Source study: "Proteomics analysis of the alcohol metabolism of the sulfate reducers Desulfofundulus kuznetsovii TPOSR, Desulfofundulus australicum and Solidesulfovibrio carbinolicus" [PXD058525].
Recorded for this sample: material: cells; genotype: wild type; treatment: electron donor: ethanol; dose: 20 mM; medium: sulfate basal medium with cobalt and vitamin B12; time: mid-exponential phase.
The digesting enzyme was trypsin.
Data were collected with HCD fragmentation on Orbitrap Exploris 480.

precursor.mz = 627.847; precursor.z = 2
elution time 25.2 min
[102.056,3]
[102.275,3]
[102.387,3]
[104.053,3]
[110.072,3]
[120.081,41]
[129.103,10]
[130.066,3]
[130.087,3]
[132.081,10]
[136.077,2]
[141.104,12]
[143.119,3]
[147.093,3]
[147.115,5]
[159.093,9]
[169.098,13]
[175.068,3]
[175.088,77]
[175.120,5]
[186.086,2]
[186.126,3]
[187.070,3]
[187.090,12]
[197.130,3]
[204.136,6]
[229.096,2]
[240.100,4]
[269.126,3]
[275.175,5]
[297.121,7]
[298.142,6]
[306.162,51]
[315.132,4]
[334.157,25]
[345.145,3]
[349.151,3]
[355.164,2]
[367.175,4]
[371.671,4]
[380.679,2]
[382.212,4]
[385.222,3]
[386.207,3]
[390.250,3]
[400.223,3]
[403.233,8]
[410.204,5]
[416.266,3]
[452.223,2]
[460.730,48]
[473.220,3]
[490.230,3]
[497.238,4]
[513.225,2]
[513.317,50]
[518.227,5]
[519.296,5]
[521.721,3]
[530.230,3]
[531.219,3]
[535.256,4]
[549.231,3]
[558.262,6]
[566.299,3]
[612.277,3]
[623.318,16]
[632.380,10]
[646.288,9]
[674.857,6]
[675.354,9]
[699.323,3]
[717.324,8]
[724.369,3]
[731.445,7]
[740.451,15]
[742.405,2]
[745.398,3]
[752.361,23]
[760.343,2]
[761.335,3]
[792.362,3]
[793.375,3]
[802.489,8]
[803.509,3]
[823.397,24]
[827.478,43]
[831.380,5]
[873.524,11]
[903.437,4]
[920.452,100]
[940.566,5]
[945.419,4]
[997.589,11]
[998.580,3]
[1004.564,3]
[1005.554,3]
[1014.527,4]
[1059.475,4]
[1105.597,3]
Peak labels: 102.056 a1; 175.120 y1; 187.070 b2; 240.100 b3-18; 297.121 b4-18; 315.132 b4; 410.204 b5-18; 416.266 y3; 497.238 b6-18; 513.317 y4; 612.277 b7-17; 724.369 b8-18; 740.451 y6; 827.478 y7; 940.566 y8; 997.589 y9
Best match: EGAGLSNIPQLR (high, 99%)
PTMs: none; Molecular formula: C53H91N17O18; Calculated mass: 1253.6728 Da; Share of listed intensity explained: 18%; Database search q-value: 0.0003; Measured neutral mass: 1253.679 Da
Likely also present: FWPAEGYQAGK, charge 2, m/z 627.30; its peaks: 147.115 y1; 204.136 y2; 275.175 y3; 334.157 b2; 403.233 y4; 566.299 y5; 623.318 y6; 752.361 y7; 823.397 y8; 920.452 y9